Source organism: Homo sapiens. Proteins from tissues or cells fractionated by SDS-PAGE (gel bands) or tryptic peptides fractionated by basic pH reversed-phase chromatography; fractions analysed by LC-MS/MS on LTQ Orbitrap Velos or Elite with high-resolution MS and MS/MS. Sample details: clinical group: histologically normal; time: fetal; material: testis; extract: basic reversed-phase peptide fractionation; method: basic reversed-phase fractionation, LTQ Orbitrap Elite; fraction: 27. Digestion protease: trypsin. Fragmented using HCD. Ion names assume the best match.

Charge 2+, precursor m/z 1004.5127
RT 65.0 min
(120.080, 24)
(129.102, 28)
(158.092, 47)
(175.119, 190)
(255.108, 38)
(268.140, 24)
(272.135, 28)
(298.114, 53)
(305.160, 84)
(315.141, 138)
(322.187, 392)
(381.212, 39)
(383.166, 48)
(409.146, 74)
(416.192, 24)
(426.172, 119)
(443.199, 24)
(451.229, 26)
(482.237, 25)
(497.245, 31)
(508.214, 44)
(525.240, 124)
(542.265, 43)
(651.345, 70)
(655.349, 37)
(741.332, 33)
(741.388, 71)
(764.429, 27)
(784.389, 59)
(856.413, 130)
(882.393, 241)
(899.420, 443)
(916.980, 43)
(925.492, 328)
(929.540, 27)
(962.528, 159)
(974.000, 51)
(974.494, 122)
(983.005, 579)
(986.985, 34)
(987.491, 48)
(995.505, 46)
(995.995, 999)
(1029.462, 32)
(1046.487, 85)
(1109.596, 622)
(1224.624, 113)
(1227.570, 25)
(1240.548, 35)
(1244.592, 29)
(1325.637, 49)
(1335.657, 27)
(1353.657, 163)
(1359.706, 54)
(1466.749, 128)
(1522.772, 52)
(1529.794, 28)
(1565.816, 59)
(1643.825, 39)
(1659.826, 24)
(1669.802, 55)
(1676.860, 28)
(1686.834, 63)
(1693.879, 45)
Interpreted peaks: y1 +R (175.119); y2 +F (322.187); y3 +E (451.229); y5 +SL (651.345); y6 +I (764.429); y8 +PT (962.528); y9 +F (1109.596); y10 +D (1224.624); y11 +E (1353.657); y12 +L (1466.749); y13 +V (1565.816); y14 +Q (1693.879); y15^2 +R (925.492); b2 +[Carbamyl]-DR (315.141); b3 +Q (443.199); b4 +V (542.265); b5 +L (655.349); b6 +E (784.389); b7 +D (899.420); b8 +F (1046.487); b10 +PT (1244.592); b14 (1686.834); y1-NH3 (158.092); y2-NH3 (305.160); y11-H2O (1335.657); y14-NH3 (1676.860); y15-NH3^2 (916.980); b2-NH3 (298.114); b3-NH3 (426.172); b4-NH3 (525.240); b7-NH3 (882.393); b8-NH3 (1029.462); b10-NH3 (1227.570); b14-NH3 (1669.802); precursor-H2O^2 (995.505); precursor-NH3^2 (995.995); imm. F (120.080)
Best hit: [Carbamyl]-DRQVLEDFPTISLEFR (0.99)
Chemical formula: C89H138N24O29
Monoisotopic mass: 2007.0062 Da
Matched intensity: 74%